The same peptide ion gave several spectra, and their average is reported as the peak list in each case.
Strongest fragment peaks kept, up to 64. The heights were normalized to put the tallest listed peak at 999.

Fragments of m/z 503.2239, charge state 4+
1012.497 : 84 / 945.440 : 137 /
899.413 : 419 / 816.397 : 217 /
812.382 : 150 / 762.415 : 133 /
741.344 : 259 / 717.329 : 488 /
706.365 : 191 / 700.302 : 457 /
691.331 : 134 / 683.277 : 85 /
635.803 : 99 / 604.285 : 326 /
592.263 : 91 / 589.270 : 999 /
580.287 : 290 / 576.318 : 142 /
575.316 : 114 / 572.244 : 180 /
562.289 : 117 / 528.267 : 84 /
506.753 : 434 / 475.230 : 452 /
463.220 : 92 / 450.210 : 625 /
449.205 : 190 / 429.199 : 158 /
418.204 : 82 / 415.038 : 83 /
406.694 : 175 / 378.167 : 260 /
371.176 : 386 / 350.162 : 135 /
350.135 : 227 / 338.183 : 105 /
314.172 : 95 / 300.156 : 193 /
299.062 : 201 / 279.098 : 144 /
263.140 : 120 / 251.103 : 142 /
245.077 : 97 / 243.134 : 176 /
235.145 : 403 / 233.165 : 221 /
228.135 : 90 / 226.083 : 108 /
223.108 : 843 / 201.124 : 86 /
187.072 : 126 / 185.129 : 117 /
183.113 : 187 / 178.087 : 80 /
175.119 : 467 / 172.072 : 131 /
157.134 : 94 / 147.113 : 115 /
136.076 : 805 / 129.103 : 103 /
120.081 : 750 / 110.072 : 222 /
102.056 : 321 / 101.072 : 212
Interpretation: SYNGANDEFLSAHEHYR
How sure: confident
Molecular formula: C87H120N26O30; Calculated monoisotopic mass: 2008.8664 Da; Residues whose order the peaks leave open: S1-Y2, N3-E8, E14-H15
Assigned peaks: 102.056 = imm(E) | 110.072 = imm(H) | 120.081 = imm(F) | 136.076 = imm(Y) | 172.072 = int. NG | 175.119 = y1 | 183.113 = int. LS-H2O | 201.124 = int. LS | 223.108 = a2 | 245.077 = int. DE | 251.103 = b2 | 338.183 = y2 | 371.176 = y5^2+ | 406.694 = y6^2+ | 450.210 = y7^2+ | 506.753 = y8^2+ | 580.287 = y9^2+ | 604.285 = y4 | 635.803 = y10-H2O^2+ | 741.344 = y5 | 812.382 = y6 | 899.413 = y7 | 1012.497 = y8

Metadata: organism=Escherichia coli. Fragmentation technique: HCD.